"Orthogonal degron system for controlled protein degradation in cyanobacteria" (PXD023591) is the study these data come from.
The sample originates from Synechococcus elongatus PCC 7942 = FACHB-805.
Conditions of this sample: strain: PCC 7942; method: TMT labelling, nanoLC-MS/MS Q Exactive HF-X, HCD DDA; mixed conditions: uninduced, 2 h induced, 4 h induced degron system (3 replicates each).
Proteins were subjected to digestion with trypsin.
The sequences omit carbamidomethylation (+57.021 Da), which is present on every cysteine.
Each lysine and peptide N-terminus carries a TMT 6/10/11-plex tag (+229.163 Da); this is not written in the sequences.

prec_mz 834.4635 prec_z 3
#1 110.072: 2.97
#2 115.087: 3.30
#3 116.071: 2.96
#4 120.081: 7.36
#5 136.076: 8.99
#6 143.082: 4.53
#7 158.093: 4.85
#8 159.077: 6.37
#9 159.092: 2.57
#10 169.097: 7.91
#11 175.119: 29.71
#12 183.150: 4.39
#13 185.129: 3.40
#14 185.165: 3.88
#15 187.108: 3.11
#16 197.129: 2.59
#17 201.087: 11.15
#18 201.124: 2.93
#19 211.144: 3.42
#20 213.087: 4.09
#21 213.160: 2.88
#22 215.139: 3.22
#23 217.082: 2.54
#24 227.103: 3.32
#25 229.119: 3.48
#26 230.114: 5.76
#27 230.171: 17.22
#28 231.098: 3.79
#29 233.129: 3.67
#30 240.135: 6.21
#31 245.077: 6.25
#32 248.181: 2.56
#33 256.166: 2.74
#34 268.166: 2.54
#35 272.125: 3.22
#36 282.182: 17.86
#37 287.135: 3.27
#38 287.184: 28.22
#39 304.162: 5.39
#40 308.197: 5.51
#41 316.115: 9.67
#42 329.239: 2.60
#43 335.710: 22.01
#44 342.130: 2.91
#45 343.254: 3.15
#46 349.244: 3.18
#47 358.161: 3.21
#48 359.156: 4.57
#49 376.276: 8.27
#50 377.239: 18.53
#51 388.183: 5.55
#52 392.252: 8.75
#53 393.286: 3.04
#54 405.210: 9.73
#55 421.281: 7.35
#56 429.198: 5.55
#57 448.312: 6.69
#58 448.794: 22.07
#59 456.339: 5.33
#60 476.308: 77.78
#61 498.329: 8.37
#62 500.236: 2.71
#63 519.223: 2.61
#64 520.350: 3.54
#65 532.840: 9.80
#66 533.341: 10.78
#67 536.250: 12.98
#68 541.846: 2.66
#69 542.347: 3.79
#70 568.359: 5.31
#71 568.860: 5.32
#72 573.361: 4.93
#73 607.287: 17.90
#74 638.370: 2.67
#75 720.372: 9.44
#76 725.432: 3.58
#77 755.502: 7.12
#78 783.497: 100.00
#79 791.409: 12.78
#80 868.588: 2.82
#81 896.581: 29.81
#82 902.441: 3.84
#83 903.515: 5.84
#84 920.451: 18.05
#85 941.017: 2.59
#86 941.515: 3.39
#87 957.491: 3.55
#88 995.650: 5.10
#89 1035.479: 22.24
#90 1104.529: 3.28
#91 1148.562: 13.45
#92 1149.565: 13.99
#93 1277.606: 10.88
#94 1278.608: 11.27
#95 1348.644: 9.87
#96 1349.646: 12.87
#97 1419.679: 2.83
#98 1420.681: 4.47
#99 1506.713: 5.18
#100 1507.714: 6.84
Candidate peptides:
#1 FVPPLIVSAAEIDEALAMTER | 0.90
Monoisotopic mass: 2500.3450 Da
Measured neutral mass: 2500.369 Da
Order taken from the database: P4-L5
Peak annotations: internal-AA-CO at 115.087; imm. F at 120.081; internal-AA at 143.082; y1-NH3 at 158.093; internal-SA at 159.077; internal-VS-H2O at 169.097; y1 at 175.119; internal-PL-CO at 183.150; internal-AL at 185.129; internal-IV-CO at 185.165; internal-VS at 187.108; internal-VP at 197.129; internal-AE at 201.087; internal-ID-CO at 201.124; internal-PL at 211.144; internal-TE-H2O at 213.087; internal-IV at 213.160; internal-DE-CO at 217.082; internal-ID at 229.119; internal-SAA at 230.114; tag ion at 230.171; internal-TE at 231.098; internal-DE at 245.077; internal-ALA at 256.166; internal-AAE at 272.125; y2-NH3 at 287.135; y2 at 304.162; internal-PPL at 308.197; internal-DEA at 316.115; a1 at 349.244; internal-EID at 358.161; internal-SAAE at 359.156; b1 at 377.239; y3-NH3 at 388.183; y3 at 405.210; internal-PPLI at 421.281; internal-AEID at 429.198; a2 at 448.312; b2 at 476.308; y4-NH3 at 519.223; internal-PPLIV at 520.350; y4 at 536.250; b3 at 573.361; y5 at 607.287; y6 at 720.372; a5 at 755.502; b5 at 783.497; y7 at 791.409; a6 at 868.588; b6 at 896.581; y8-H2O at 902.441; y8 at 920.451; b7 at 995.650; y9 at 1035.479; y10 at 1148.562; y10 13C at 1149.565; y11 at 1277.606; y11 13C at 1278.608; y12 at 1348.644; y12 13C at 1349.646; y13 at 1419.679; y13 13C at 1420.681; y14 at 1506.713; y14 13C at 1507.714